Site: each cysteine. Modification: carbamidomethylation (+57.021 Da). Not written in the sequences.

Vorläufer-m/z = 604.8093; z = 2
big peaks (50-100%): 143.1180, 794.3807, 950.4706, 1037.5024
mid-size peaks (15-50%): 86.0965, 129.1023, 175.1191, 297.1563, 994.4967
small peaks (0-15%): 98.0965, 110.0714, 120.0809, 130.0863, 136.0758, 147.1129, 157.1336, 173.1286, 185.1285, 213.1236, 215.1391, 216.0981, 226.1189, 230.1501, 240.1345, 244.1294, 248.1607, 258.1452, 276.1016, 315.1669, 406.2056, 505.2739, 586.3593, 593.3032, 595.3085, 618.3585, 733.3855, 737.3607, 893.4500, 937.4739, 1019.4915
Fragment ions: none
Likeliest peptide: no reliable match

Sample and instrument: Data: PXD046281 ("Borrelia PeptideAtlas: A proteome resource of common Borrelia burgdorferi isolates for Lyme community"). Organism: Borreliella burgdorferi. Experimental condition: run type: fraction series; strain: B31-5A4; extract: total proteome, high pH reversed-phase fractionation; fraction: fraction 14.